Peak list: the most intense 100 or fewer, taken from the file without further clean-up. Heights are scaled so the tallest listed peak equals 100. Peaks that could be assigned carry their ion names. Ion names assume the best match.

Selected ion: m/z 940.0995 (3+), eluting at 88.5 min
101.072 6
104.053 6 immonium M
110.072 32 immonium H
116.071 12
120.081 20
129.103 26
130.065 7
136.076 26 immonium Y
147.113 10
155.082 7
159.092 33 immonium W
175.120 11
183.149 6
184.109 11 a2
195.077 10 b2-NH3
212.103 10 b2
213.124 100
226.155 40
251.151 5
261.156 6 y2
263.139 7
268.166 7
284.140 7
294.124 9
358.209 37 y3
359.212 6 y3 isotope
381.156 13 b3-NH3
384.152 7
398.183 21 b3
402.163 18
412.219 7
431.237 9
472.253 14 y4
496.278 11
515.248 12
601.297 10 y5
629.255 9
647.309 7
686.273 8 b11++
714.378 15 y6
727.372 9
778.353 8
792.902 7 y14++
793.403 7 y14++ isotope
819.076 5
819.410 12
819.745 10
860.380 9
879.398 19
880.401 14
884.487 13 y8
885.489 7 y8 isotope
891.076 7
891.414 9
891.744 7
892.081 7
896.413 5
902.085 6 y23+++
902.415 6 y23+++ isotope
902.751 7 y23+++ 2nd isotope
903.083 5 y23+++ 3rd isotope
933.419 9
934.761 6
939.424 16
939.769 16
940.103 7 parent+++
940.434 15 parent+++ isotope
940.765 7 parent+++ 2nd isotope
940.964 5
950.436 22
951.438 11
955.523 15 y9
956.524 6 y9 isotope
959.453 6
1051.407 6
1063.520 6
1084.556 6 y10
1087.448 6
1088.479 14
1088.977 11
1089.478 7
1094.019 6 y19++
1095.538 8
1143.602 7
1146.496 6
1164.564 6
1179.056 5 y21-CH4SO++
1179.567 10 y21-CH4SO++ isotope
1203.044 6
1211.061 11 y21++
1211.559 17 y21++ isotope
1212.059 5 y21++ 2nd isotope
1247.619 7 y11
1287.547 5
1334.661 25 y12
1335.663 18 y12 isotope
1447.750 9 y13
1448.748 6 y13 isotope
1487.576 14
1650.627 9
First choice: NPWSM[Oxidation]DENLMHISYEAGILENPKN [0.98]
Mods: oxidation on M5
Theoretical neutral mass: 2817.2738 Da
Error: +1.0 ppm
Explained intensity: 42%
Cleavages seen: 16 of 23
From protein: Argininosuccinate synthase (ASS1, P00966)
Residues: 177-200
Protein's organism: Homo sapiens
Neutral mass: 2817.277 Da
Order taken from the database: S4-M5, D6-M10, G17-I18, K23-N24

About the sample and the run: Sample: Homo sapiens. The technique used to fragment the peptides was HCD.